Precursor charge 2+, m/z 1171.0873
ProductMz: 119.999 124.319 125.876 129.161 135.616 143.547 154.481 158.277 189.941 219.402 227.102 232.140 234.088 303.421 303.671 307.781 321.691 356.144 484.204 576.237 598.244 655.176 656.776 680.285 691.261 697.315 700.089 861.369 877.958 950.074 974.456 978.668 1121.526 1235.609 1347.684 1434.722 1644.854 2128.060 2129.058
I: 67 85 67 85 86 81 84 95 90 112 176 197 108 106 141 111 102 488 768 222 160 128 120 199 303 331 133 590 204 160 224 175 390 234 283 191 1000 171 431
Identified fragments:
y15+	1644.854
internal PEEQ	484.204
y8+	861.369
internal PEE	356.144
y10+	1121.526
b6+	697.315
y6+	691.261
y12+	1347.684
y9+	974.456
y5+	576.237
y16-H2O++	877.958
b6-NH3+	680.285
y2+	232.140
y13+	1434.722
internal PE	227.102
y19+	2128.060
Call: VNPEEQPISILFLGIDDNDGR, probability 99%
Mods: none
Theoretical neutral mass: 2340.1598 Da
Precursor error: +0.1 ppm
Intensity explained: 66%
Residues whose order the peaks leave open: V1-N2, P3-Q6, P7-I8, G14-I15, D17-D19, G20-R21

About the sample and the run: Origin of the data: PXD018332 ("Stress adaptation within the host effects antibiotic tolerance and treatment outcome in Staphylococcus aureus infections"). This sample is of Staphylococcus aureus origin. The protease used was trypsin. Instrument for these spectra: Q Exactive.